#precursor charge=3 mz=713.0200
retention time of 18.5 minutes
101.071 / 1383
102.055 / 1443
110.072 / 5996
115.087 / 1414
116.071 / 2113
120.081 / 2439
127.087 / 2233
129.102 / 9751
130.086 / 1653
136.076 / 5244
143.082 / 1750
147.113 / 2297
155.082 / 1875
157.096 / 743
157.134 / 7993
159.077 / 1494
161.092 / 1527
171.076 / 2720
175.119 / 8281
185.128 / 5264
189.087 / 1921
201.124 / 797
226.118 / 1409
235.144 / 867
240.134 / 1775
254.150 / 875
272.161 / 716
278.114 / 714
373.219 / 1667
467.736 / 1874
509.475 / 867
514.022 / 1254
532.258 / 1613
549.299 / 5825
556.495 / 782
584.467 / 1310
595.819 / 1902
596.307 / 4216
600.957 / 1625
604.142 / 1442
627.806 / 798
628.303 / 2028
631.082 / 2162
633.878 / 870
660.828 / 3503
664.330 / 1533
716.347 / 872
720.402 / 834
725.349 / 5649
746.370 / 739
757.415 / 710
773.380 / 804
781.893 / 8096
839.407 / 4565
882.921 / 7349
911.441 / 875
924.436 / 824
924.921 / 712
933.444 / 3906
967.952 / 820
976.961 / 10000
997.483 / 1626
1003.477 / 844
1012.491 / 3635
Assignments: y1 +R = 175.119; y5 = 549.299; y6 +D = 664.330; y8++ +NR = 467.736; y9++ +E = 532.258; y10++ +K = 596.307; y11++ +E = 660.828; y12++ +E = 725.349; y13++ +I = 781.893; y14++ +D = 839.407; y15++ +S = 882.921; y16++ +T = 933.444; y17++ +S = 976.961; b2 +LA = 185.128; b3 +S = 272.161; y12-H2O++ = 716.347; y13-NH3++ = 773.380; y16-H2O++ = 924.436; y17-H2O++ = 967.952; y18-H2O++ = 1003.477; b3-H2O = 254.150; a2 = 157.134; int AS = 159.077; int ST-CO = 161.092; int ST-H2O = 171.076; int ST = 189.087; int SL = 201.124; imm E = 102.055
Peptide call: LASTSDIEEKENRDSSSLR (99%)
Mods: none
Molecular formula: C85H145N27O37
Theoretical neutral mass: 2136.0295 Da
Share of listed intensity explained: 58%
Taxon: Homo sapiens
Residues the ladder does not order: L1-A2, N12-R13, S15-L18

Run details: The sample analysed here came from Homo sapiens. Conditions of this sample: material: fibroblast cells; treatment: interleukin 1-beta; extract: nuclear protein fraction; method: data-dependent LC-MS/MS, Q Exactive, label-free. The proteins underwent trypsin digestion. Acquired with HCD fragmentation.